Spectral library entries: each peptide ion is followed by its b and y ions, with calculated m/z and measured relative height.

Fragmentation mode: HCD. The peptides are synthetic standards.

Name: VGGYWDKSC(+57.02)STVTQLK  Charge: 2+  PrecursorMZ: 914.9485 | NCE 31
147.113 (53%) [y1],
157.097 (15%) [b2],
214.119 (30%) [b3],
260.197 (54%) [y2],
377.182 (28%) [b4],
388.255 (31%) [y3],
489.303 (83%) [y4],
563.261 (28%) [b5],
576.308 (10%) [y10^2+],
588.372 (15%) [y5],
633.822 (16%) [y11^2+],
678.288 (37%) [b6],
689.419 (18%) [y6],
721.324 (17%) [b13^2+],
726.861 (42%) [y12^2+],
776.451 (20%) [y7],
785.354 (11%) [b14^2+],
806.383 (16%) [b7],
808.393 (11%) [y13^2+],
836.904 (17%) [y14^2+],
841.896 (8%) [b15^2+],
865.414 (62%) [y15^2+],
893.415 (24%) [b8],
936.482 (46%) [y8],
1023.514 (100%) [y9],
1053.446 (16%) [b9],
1140.478 (15%) [b10],
1151.609 (58%) [y10],
1241.526 (30%) [b11],
1266.636 (79%) [y11],
1340.594 (12%) [b12],
1441.642 (14%) [b13],
1452.715 (41%) [y12],
1569.700 (14%) [b14]

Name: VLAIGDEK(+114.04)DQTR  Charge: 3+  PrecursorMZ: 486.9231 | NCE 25
175.119 (2%) [y1],
213.160 (24%) [b2],
276.167 (3%) [y2],
284.197 (7%) [b3],
381.199 (2%) [y5^2+],
404.225 (4%) [y3],
445.720 (2%) [y6^2+],
503.233 (5%) [y7^2+],
519.252 (10%) [y4],
531.744 (37%) [y8^2+],
588.286 (30%) [y9^2+],
623.805 (100%) [y10^2+],
680.347 (26%) [y11^2+],
761.390 (5%) [y5],
890.433 (4%) [y6],
1005.460 (2%) [y7],
1062.481 (19%) [y8]

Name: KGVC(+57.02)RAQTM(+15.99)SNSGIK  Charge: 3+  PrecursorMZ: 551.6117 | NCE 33
147.113 (46%) [y1],
186.124 (2%) [b2],
260.197 (8%) [y2],
285.192 (2%) [b3],
317.218 (5%) [y3],
400.713 (4%) [b7^2+],
404.250 (5%) [y4],
427.208 (2%) [y8^2+],
451.237 (4%) [b8^2+],
518.293 (4%) [y5],
524.755 (4%) [b9^2+],
568.271 (1%) [b10^2+],
604.806 (6%) [y11^2+],
605.325 (16%) [y6],
625.292 (6%) [b11^2+],
668.808 (4%) [b12^2+],
684.822 (21%) [y12^2+],
697.319 (25%) [b13^2+],
734.356 (16%) [y13^2+],
752.361 (5%) [y7],
753.861 (15%) [b14^2+],
762.867 (100%) [y14^2+],
800.420 (1%) [b7],
853.408 (6%) [y8]

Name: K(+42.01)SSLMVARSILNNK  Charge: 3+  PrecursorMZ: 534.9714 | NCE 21
147.113 (1%) [y1],
258.145 (19%) [b2],
261.156 (2%) [y2],
345.177 (4%) [b3],
458.261 (6%) [b4],
488.283 (3%) [y4],
501.774 (3%) [b9^2+],
507.806 (5%) [y9^2+],
558.316 (5%) [b10^2+],
573.327 (12%) [y10^2+],
589.301 (1%) [b5],
614.858 (1%) [b11^2+],
629.869 (11%) [y11^2+],
671.879 (2%) [b12^2+],
673.385 (100%) [y12^2+],
716.901 (49%) [y13^2+],
728.901 (1%) [b13^2+]

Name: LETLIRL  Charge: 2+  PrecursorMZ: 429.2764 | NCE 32
132.102 (2%) [y1],
243.134 (19%) [b2],
288.203 (9%) [y2],
344.182 (3%) [b3],
401.287 (18%) [y3],
514.371 (14%) [y4],
615.419 (100%) [y5],
726.451 (21%) [b6],
744.461 (35%) [y6]

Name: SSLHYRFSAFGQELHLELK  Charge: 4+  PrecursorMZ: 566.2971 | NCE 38
147.113 (100%) [y1],
175.071 (20%) [b2],
260.197 (81%) [y2],
320.195 (40%) [y5^2+],
372.693 (13%) [b6^2+],
376.737 (11%) [y6^2+],
389.239 (16%) [y3],
425.214 (17%) [b4],
489.743 (15%) [b8^2+],
502.324 (47%) [y4],
525.262 (26%) [b9^2+],
587.622 (14%) [b15^3+],
598.796 (20%) [b10^2+],
625.316 (13%) [b16^3+],
627.307 (23%) [b11^2+],
639.382 (44%) [y5],
659.011 (18%) [y16^3+],
668.331 (8%) [b17^3+],
691.336 (42%) [b12^2+],
744.379 (12%) [b6],
752.466 (19%) [y6],
755.857 (65%) [b13^2+],
812.399 (17%) [b14^2+],
919.483 (35%) [y15^2+],
978.479 (10%) [b8],
1009.568 (6%) [y8],
1066.589 (14%) [y9],
1196.585 (9%) [b10],
1253.606 (10%) [b11],
1510.707 (6%) [b13]